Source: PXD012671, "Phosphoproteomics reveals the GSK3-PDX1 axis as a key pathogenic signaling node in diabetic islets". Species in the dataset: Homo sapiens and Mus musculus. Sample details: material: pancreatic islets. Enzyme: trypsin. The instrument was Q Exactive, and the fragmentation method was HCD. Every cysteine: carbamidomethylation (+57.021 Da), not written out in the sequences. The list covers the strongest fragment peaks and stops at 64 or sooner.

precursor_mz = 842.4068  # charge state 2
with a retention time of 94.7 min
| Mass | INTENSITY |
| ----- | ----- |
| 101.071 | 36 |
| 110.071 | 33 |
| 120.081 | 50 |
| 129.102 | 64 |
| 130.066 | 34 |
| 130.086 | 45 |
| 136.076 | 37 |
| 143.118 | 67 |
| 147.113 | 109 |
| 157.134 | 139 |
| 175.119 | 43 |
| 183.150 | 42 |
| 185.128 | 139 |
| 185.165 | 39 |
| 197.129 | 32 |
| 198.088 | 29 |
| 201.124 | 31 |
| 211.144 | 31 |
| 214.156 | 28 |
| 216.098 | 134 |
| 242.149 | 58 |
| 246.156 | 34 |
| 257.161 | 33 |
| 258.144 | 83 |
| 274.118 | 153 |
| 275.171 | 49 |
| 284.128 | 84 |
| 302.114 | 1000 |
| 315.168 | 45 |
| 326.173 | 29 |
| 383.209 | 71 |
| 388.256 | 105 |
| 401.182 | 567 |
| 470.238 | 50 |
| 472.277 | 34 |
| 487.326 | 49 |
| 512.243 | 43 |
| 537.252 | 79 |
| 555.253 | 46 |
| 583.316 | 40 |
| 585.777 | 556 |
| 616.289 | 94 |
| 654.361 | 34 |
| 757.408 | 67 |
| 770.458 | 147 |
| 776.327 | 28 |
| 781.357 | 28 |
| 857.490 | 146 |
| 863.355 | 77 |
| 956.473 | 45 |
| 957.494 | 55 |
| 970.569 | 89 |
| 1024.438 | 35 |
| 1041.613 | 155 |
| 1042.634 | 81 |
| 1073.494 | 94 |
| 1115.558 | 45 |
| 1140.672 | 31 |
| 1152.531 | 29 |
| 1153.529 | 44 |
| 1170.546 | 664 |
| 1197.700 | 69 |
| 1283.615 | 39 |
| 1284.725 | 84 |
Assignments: 147.113 -> y1 +K | 616.289 -> y5 | 776.327 -> y6 +C | 863.355 -> y7 +S | 1073.494 -> y9 +PI | 537.252 -> y9++ | 1170.546 -> y10 +P | 585.777 -> y10++ | 302.114 -> b2 +DW | 401.182 -> b3 +V | 129.102 -> y1-H2O | 130.086 -> y1-NH3 | 258.144 -> y2-H2O | 1152.531 -> y10-H2O | 1153.529 -> y10-NH3 | 274.118 -> a2 | 183.150 -> internal-IP-CO | 201.124 -> internal-IS | 211.144 -> internal-IP
Proposed sequence: DWVIPPISCPENEK (99%)
Modified residues: only the fixed ones; Formula: C75H114N18O24S; Calculated mass: 1682.7974 Da; Mass error: +1.0 ppm; Bonds covered: 8 of 13; Observed mass: 1682.799 Da
Apparently also in the isolation window: AISQSGVALSPWVIQK, charge 2, m/z 842.48; its peaks: 185.128 -> b2 | 275.171 -> y2 | 388.256 -> y3 | 487.326 -> y4 | 770.458 -> y6 | 857.490 -> y7 | 970.569 -> y8 | 1041.613 -> y9 | 1140.672 -> y10 | 1197.700 -> y11 | 1284.725 -> y12